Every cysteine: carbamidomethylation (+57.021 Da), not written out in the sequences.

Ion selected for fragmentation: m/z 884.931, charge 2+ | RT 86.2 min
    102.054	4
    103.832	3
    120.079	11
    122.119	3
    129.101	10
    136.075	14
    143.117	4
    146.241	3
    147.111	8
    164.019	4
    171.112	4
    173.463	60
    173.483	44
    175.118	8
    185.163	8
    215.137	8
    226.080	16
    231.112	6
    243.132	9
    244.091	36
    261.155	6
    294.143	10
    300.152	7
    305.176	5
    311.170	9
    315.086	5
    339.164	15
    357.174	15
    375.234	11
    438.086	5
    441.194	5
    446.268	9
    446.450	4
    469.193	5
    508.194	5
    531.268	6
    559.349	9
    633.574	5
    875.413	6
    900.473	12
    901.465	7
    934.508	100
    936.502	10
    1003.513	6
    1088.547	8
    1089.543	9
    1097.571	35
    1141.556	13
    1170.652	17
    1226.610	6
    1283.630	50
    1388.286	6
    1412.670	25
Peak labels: 175.118 -> y1, 375.234 -> y3, 446.268 -> y4, 559.349 -> y5, 934.508 -> y8, 1097.571 -> y9, 1226.610 -> y10, 1283.630 -> y11, 1412.670 -> y12, 244.091 -> b2, 357.174 -> b3, 226.080 -> b2-H2O, 339.164 -> b3-H2O, 469.193 -> b4-NH3, 102.054 -> a1, 215.137 -> int. LE-CO, 243.132 -> int. LE, 261.155 -> int. FL, 300.152 -> int. LEG, 120.079 -> imm. F, 136.075 -> imm. Y
Rank 1: ENLEGEYPMFLATVR [0.99]
Modifications: none | Chemical formula: C79H121N19O25S | Calculated monoisotopic mass: 1767.8502 Da | Explained intensity: 56% | Cleavages seen: 10 of 14 | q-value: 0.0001 | Precursor neutral mass: 1767.847 Da | Order not shown by the fragments: E1-N2, P8-F10, T13-V14

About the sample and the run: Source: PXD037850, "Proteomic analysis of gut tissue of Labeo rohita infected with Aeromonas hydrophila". The sample originates from Labeo rohita. Sample details: material: intestine tissue; treatment: vehicle (PBS injection); time: 48 hours post infection. Digestion enzyme: trypsin. Acquisition: HCD on Orbitrap Fusion.